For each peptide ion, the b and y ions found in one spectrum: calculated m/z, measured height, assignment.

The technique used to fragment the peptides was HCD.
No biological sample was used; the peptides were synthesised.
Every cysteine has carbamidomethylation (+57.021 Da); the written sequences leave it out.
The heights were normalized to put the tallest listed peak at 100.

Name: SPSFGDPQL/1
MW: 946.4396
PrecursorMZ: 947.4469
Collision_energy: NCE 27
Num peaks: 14
185.092 8 b2
260.160 5 y2
272.124 7 b3
357.213 100 y3
419.193 5 b4
472.240 8 y4
476.214 4 b5
529.262 4 y5
591.241 83 b6
676.330 9 y6
688.294 2 b7
763.362 4 y7
816.352 12 b8
860.415 5 y8

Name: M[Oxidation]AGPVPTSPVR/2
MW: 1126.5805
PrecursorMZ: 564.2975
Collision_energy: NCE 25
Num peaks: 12
175.119 9 y1
219.080 47 b2
276.101 16 b3
328.690 7 y6^2
371.240 5 y3
426.751 4 y8^2
455.261 10 y9^2
472.222 38 b5
569.275 3 b6
656.373 100 y6
852.494 42 y8
909.515 26 y9

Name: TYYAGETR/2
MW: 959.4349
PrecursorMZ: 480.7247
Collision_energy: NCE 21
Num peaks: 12
175.119 1 y1
265.118 49 b2
276.167 2 y2
348.669 12 y6^2
405.209 1 y3
428.182 10 b3
430.201 4 y7^2
462.231 19 y4
499.219 3 b4
533.268 31 y5
696.331 100 y6
859.394 3 y7

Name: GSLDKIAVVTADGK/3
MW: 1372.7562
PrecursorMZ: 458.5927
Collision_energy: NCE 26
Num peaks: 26
145.061 6 b2
147.113 4 y1
204.134 24 y2
246.127 7 y5^2
258.145 1 b3
295.661 8 y6^2
319.161 17 y3
343.198 2 b7^2
345.195 2 y7^2
373.172 4 b4
390.198 26 y4
392.732 3 b8^2
491.246 100 y5
492.790 2 b10^2
501.303 4 y10^2
528.308 2 b11^2
558.817 8 y11^2
590.314 61 y6
614.351 11 b6
615.359 18 y12^2
685.388 50 b7
689.383 15 y7
760.420 12 y8
784.456 48 b8
873.504 6 y9
883.525 5 b9

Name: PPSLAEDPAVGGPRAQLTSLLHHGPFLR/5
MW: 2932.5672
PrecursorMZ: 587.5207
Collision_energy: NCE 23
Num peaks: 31
175.119 1 y1
282.145 1 b3
363.706 1 y6^2
395.229 1 b4
426.575 1 y11^3
432.235 2 y7^2
464.270 1 y12^3
466.266 3 b5
488.777 1 y8^2
532.324 1 y4
545.319 1 y9^2
588.835 2 y10^2
589.346 4 y5
595.309 4 b6
615.020 3 y16^3
634.027 12 y17^3
639.359 3 y11^2
653.034 100 y18^3
686.057 50 y19^3
695.901 1 y12^2
708.367 1 b15^2
709.736 10 y20^3
710.336 35 b7
726.405 3 y6
742.087 8 y21^3
772.397 1 b16^2
780.429 1 y22^3
807.388 1 b8
828.939 1 b17^2
863.464 1 y7
878.425 30 b9

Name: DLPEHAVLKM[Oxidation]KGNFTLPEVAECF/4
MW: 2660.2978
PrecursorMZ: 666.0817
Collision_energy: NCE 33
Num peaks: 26
166.086 100 y1
229.118 20 b2
326.117 76 y2
326.171 26 b3
455.159 3 y3
592.273 5 b5
604.322 8 b16^3
636.673 5 b17^3
639.847 2 b11^2
663.310 8 b6
679.687 7 b18^3
712.710 3 b19^3
725.380 2 b13^2
736.371 3 y19^3
736.389 3 b20^3
762.378 13 b7
779.403 4 b21^3
798.914 3 b14^2
849.431 6 y22^3
849.438 6 b15^2
875.462 9 b8
905.980 38 b16^2
954.506 6 b17^2
1019.027 23 b18^2
1068.562 4 b19^2
1104.080 3 b20^2

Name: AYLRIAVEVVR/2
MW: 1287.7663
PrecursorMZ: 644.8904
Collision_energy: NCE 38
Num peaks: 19
175.119 99 y1
235.108 49 b2
274.187 8 y2
301.187 2 y5^2
348.192 7 b3
373.256 33 y3
458.766 2 b8^2
471.298 7 y8^2
502.298 12 y4
504.293 18 b4
527.840 9 y9^2
601.367 20 y5
672.404 64 y6
688.414 11 b6
785.488 69 y7
787.482 22 b7
916.525 100 b8
1015.594 46 b9
1114.662 15 b10

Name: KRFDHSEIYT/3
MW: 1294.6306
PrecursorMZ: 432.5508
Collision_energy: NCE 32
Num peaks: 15
120.066 51 y1
274.153 1 b4^2
283.129 6 y2
285.203 1 b2
342.682 13 b5^2
386.198 19 b6^2
432.272 4 b3
450.720 100 b7^2
507.262 36 b8^2
547.299 13 b4
588.793 4 b9^2
684.358 9 b5
771.390 2 b6
900.432 18 b7
1013.516 4 b8

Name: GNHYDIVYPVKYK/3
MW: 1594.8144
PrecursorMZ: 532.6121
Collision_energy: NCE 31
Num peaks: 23
147.113 5 y1
172.072 1 b2
294.114 1 b5^2
309.131 5 b3
310.176 8 y2
317.700 37 y5^2
350.656 4 b6^2
399.231 18 y6^2
400.190 2 b7^2
438.271 16 y3
448.766 1 y7^2
472.194 5 b4
537.340 11 y4
587.221 21 b5
634.392 100 y5
644.353 1 y10^2
700.305 56 b6
712.882 2 y11^2
725.362 1 b12^2
797.456 31 y6
799.373 46 b7
896.524 3 y7
962.437 4 b8

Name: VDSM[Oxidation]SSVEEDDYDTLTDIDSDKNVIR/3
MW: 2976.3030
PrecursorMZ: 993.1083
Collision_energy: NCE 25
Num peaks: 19
175.119 31 y1
215.103 11 b2
302.135 16 b3
449.170 18 b4
536.202 13 b5
623.234 10 b6
722.303 15 b7
941.955 10 y16^2
946.495 19 y8
999.469 43 y17^2
1059.579 16 y9
1063.990 41 y18^2
1128.511 100 y19^2
1178.045 31 y20^2
1221.561 24 y21^2
1265.077 45 y22^2
1275.654 13 y11
1382.111 10 y24^2
1489.786 10 y13